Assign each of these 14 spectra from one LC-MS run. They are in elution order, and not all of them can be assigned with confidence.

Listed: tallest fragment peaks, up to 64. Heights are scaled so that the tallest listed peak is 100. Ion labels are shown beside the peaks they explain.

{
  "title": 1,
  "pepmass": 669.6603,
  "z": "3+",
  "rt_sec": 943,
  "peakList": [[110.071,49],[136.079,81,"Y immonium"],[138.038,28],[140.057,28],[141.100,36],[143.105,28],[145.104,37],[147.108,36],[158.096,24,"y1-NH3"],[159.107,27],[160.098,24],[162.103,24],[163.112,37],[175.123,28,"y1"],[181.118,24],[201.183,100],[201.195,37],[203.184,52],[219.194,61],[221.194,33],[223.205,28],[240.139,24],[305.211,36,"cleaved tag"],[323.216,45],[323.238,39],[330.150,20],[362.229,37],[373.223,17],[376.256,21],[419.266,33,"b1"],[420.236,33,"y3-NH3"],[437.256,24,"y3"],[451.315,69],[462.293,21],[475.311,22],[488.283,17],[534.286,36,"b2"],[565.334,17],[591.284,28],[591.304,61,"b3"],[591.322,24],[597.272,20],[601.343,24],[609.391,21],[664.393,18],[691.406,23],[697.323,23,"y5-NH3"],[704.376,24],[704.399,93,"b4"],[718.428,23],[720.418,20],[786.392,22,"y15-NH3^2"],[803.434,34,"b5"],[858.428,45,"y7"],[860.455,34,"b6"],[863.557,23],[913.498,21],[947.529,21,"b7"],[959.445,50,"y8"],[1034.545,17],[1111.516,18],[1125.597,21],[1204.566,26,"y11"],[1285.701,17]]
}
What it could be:
* (itraq8)-NN(deam)GIVGSTTGSNYYVR | 80%
* (itraq8)-N(deam)NGIVGSTTGSNYYVR | 15%
The doubt is over which residue is modified.
Protein: 26S proteasome regulatory subunit 6B homolog (Ahy_A01g003134, A0A445ESM3)

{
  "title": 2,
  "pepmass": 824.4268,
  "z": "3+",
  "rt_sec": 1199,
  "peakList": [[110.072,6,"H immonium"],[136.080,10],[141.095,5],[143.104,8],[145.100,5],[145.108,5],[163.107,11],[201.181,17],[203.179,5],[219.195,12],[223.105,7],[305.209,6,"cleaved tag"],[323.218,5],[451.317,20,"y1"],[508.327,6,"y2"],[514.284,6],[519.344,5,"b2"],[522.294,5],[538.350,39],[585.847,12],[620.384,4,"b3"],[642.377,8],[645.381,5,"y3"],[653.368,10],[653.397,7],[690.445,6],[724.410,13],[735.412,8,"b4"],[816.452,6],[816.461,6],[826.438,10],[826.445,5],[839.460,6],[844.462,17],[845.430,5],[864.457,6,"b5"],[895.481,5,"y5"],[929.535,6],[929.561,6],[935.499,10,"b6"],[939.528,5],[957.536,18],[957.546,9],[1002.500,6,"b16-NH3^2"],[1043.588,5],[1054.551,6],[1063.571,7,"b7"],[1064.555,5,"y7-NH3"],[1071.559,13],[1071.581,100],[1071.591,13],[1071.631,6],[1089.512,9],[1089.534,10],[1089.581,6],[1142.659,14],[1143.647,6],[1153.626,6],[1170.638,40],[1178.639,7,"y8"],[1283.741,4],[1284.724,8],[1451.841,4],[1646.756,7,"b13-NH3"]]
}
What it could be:
* (itraq8)-TLTDEAQMVPSVSYHGK(itraq8) | 90%
Mods: an iTRAQ 8-plex tag on the N-terminus and an iTRAQ 8-plex tag on K17; Intensity explained: 17%; Protein: Subtilisin-like protease (Ahy_B04g073476, A0A444ZQH8)

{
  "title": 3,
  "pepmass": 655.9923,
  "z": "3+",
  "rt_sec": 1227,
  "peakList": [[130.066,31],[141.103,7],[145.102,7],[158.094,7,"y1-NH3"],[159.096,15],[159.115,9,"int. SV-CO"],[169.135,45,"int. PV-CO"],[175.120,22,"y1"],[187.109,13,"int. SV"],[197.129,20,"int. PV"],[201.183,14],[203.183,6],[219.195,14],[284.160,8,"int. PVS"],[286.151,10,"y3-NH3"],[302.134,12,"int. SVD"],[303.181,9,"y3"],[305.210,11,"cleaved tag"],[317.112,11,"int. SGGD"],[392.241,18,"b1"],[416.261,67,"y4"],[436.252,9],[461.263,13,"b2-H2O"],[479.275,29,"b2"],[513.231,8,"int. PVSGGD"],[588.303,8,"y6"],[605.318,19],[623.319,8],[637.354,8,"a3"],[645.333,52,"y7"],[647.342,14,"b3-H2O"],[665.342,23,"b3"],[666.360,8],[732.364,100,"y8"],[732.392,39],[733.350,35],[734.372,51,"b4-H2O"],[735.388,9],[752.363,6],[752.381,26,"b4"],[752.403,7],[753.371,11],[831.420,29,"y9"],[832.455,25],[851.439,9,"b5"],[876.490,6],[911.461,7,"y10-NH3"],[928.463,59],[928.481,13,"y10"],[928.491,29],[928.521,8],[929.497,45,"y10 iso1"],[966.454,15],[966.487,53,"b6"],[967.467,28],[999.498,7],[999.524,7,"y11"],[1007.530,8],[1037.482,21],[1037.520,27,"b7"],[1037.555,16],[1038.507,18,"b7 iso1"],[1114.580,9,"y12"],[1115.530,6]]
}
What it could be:
* (itraq8)-SSWSVDAPVSGGDIGAR as its M+1 isotope | 99%
Mods: an iTRAQ 8-plex tag on the N-terminus; Intensity explained: 63%

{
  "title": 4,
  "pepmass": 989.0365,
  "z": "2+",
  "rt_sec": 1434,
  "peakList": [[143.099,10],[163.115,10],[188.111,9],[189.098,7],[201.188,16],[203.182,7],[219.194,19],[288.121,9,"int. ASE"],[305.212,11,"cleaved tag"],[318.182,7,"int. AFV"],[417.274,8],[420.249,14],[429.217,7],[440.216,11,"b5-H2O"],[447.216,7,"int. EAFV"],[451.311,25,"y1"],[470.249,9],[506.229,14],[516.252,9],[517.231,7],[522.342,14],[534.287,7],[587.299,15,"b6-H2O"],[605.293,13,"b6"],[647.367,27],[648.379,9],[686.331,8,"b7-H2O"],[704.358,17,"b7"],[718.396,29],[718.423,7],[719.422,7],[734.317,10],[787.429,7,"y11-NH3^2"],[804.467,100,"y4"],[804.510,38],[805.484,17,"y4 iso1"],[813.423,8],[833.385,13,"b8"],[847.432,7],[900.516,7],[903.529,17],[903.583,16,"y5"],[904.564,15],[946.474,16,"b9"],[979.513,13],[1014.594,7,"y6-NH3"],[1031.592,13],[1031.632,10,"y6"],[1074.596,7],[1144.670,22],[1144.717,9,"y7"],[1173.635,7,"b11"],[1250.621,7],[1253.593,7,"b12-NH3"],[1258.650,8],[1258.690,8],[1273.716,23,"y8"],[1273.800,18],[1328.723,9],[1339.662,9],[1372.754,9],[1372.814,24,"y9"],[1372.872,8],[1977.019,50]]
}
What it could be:
* VASEAFVEIQVPQQK(itraq8) | 99%
Mods: an iTRAQ 8-plex tag on K15; Intensity explained: 42%

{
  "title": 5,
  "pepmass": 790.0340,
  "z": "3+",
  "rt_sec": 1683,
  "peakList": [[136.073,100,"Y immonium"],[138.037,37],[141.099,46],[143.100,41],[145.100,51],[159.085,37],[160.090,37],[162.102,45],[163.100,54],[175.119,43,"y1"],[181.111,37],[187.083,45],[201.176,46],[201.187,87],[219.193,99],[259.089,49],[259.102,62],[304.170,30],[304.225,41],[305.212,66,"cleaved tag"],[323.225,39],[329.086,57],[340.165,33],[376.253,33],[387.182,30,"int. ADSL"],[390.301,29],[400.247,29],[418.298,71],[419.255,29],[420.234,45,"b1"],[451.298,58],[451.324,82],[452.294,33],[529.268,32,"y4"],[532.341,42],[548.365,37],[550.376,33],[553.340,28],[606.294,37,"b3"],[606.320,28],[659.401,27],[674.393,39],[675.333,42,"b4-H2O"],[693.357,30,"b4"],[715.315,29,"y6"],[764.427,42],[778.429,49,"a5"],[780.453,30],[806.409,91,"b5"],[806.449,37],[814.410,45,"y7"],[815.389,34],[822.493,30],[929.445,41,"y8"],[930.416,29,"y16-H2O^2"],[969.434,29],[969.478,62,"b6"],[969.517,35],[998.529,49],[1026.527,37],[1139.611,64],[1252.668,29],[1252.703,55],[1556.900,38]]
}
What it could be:
* (itraq8)-DADSLYVEEIDVGEEQPR | 99%
Mods: an iTRAQ 8-plex tag on the N-terminus; Intensity explained: 27%

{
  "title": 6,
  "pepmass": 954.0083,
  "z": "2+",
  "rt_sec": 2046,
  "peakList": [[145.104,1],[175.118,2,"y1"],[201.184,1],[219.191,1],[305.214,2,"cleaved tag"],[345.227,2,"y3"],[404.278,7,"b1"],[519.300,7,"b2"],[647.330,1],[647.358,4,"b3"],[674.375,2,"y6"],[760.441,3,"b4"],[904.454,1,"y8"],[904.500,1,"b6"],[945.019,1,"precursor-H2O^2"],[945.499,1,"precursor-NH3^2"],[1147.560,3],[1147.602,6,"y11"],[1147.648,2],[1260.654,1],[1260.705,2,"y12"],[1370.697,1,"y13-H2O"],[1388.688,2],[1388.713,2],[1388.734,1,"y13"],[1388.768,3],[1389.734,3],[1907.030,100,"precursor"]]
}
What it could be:
* (itraq8)-VN(deam)QIGSVTESIEAVR | 98%
Mods: an iTRAQ 8-plex tag on the N-terminus and deamidation on N2; Intensity explained: 88%

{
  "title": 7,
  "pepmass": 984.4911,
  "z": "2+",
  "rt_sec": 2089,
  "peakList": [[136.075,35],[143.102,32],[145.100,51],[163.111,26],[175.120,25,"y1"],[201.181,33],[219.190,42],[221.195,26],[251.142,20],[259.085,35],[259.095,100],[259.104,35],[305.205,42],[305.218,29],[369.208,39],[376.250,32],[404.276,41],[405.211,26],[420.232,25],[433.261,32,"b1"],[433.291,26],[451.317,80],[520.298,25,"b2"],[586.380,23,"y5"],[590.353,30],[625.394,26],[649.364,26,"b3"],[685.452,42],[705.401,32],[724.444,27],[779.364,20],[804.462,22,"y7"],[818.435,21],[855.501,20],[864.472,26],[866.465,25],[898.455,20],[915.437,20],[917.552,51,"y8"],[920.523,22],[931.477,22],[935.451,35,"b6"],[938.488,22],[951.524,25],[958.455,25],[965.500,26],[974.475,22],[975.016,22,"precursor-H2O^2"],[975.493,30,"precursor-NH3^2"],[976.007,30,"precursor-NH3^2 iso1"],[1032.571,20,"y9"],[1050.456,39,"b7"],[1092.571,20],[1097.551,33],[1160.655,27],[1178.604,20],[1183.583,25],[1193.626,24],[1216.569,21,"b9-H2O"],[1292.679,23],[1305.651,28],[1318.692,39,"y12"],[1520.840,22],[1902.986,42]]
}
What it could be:
* (itraq8)-QSEGNDDLAFANILR as its M+1 isotope | 99%
Mods: an iTRAQ 8-plex tag on the N-terminus; Intensity explained: 23%; Protein: Probable UDP-N-acetylglucosamine--peptide N-acetylglucosaminyltransferase SPINDLY (Ahy_A02g005649, A0A445E7U7)

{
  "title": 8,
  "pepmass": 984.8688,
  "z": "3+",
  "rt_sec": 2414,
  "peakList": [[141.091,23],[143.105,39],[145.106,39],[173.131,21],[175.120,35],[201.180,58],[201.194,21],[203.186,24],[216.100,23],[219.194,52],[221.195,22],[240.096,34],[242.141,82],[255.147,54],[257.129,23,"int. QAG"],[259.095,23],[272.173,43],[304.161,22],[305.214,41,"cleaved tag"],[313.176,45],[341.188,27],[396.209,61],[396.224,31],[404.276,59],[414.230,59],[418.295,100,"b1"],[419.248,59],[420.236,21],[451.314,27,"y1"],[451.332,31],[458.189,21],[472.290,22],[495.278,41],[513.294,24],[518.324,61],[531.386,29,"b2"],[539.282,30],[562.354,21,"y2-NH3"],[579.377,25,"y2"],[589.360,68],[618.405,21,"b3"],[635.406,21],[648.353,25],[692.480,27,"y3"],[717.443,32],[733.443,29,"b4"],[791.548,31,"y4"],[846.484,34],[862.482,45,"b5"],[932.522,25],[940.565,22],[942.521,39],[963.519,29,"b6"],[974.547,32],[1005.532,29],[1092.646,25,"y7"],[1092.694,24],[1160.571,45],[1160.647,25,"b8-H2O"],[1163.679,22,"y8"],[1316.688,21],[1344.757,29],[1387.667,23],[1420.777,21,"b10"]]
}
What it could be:
* (itraq8)-LLSDETQSIEQAGLAN(deam)SVVIQK(itraq8) | 90%
Mods: an iTRAQ 8-plex tag on the N-terminus, deamidation on N16 and an iTRAQ 8-plex tag on K22; Intensity explained: 24%

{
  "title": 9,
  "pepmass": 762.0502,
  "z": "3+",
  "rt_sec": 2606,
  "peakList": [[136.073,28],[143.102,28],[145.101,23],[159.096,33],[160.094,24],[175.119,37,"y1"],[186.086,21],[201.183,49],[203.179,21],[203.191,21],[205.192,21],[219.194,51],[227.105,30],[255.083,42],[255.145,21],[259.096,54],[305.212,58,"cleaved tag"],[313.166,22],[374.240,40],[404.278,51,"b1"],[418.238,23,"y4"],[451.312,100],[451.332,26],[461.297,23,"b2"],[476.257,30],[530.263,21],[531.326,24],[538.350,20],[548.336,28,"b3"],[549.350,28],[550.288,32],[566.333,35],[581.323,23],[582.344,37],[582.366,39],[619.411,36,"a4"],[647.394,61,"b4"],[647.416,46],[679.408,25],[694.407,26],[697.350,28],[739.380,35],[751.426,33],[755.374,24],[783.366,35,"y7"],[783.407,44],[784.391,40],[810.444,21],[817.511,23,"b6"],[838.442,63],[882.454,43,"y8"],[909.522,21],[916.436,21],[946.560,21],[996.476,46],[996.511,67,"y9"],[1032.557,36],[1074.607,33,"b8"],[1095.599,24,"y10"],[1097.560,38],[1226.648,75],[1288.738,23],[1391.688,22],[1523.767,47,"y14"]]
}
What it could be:
* (itraq8)-VGSVLGQENVNVSFMSVGR as its M+1 isotope | 30%
* (itraq8)-VGSVLGQEN(deam)VNVSFMSVGR | 30%
* (itraq8)-VGSVLGQ(deam)ENVNVSFMSVGR | 25%

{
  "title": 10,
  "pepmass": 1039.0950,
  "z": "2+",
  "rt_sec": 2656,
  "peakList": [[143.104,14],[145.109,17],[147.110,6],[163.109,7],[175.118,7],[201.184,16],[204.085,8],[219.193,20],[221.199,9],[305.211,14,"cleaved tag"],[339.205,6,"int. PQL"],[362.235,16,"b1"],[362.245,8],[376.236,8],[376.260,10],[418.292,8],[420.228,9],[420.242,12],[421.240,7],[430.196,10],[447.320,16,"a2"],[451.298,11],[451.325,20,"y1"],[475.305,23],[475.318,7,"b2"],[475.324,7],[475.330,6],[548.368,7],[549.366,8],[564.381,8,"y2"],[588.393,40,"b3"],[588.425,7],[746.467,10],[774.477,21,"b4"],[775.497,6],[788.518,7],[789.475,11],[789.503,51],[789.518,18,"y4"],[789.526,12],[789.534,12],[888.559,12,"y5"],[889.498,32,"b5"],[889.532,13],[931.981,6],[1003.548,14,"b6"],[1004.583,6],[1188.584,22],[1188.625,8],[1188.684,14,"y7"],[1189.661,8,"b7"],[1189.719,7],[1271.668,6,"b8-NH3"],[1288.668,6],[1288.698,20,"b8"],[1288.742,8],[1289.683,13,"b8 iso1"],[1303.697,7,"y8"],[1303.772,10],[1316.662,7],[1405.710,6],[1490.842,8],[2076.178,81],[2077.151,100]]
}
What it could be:
* (itraq8)-GIIWN(deam)NWVPQLK(itraq8) | 99%
Mods: an iTRAQ 8-plex tag on the N-terminus, deamidation on N5 and an iTRAQ 8-plex tag on K12; Intensity explained: 31%; Protein: Glycosyltransferase (Ahy_B04g073386, A0A444ZQA9)

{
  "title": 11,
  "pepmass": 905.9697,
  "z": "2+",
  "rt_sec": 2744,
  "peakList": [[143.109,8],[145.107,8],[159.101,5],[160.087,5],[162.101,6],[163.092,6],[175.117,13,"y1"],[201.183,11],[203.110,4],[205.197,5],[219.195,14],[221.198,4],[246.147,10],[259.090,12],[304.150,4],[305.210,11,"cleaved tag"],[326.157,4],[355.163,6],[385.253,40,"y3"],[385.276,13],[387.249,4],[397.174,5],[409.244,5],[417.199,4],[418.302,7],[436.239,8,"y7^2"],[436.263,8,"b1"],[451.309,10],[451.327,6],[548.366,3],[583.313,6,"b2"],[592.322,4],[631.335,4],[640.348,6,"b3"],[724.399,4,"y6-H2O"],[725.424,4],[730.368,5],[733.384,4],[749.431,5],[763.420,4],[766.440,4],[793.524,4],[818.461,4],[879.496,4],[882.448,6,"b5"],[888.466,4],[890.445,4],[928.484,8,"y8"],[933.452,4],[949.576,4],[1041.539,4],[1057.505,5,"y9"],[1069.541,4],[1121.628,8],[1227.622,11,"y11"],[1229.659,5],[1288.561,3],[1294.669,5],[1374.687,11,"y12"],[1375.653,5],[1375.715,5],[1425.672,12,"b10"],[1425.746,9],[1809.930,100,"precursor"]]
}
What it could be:
* (itraq8)-MFGLEGELEDPLR as its M+1 isotope | 99%
Mods: an iTRAQ 8-plex tag on the N-terminus; Intensity explained: 47%

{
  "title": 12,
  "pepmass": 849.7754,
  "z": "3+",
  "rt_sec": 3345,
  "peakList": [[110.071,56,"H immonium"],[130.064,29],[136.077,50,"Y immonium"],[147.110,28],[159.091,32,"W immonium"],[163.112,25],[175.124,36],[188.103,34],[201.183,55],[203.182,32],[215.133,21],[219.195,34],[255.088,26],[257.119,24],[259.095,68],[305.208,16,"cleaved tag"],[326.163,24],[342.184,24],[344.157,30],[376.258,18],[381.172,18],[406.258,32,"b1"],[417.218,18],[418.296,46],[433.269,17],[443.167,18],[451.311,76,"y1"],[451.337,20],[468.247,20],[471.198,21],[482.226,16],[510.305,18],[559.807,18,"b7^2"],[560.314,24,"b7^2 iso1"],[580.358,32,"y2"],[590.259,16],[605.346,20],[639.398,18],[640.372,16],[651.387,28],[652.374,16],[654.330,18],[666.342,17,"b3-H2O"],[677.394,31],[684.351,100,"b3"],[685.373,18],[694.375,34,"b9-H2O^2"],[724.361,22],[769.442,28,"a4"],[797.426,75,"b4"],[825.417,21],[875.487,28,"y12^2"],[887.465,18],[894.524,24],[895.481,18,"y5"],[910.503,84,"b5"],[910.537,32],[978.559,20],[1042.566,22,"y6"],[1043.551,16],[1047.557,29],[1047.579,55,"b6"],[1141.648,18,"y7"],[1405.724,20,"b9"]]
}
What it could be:
* (itraq8)-TYDLLHAWTVFSDLEK(itraq8) as its M+1 isotope | 99%
Mods: an iTRAQ 8-plex tag on the N-terminus and an iTRAQ 8-plex tag on K16; Intensity explained: 43%

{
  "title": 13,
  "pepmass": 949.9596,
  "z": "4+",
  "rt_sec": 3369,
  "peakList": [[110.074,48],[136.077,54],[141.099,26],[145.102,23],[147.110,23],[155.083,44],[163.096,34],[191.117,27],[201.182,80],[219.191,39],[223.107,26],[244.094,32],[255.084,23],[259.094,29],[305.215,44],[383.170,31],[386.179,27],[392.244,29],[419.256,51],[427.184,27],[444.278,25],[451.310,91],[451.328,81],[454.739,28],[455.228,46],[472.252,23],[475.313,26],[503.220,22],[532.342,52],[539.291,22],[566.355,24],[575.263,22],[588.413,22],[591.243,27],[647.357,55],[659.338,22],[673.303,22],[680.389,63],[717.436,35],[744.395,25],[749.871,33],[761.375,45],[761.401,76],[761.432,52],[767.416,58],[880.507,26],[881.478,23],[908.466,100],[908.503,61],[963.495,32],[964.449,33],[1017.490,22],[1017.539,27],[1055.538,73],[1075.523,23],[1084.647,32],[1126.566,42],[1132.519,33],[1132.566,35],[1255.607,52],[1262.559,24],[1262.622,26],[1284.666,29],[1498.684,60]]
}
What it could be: unidentified

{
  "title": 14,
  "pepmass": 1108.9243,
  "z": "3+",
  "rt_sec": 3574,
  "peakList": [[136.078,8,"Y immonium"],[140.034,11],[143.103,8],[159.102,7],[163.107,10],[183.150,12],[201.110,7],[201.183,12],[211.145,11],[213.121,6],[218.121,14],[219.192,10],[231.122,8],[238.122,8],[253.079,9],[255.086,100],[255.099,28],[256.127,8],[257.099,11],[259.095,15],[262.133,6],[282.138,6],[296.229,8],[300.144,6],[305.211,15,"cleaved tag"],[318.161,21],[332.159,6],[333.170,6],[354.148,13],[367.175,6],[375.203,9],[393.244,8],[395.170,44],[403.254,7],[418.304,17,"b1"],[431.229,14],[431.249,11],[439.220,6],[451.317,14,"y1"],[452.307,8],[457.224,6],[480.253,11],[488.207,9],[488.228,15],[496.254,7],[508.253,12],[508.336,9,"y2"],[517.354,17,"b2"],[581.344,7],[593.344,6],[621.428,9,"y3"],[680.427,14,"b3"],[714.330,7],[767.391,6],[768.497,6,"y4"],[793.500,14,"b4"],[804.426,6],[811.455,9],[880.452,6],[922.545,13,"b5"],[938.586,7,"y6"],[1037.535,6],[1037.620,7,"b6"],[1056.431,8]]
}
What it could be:
* (itraq8)-IVYIEDM(ox)NEGLESAPSAFVGLFLGK(itraq8) as its M+1 isotope | 80%
* (itraq8)-IVYIEDM(ox)N(deam)EGLESAPSAFVGLFLGK(itraq8) | 10%
The extra dalton could be deamidation or an isotope peak.
Protein: Enoyl reductase (ER) domain-containing protein (Ahy_A04g017086, A0A445D9V6)

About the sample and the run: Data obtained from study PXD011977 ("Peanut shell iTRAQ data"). Sample organism: Arachis hypogaea. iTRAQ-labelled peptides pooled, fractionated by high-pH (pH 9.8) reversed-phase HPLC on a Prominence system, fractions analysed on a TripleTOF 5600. The sample: run type: fraction series; material: shell; extract: high-pH reversed-phase peptide fraction; itraq channels: mixed treatment conditions. Enzyme used for proteolysis: trypsin. Instrument used: TripleTOF 5600.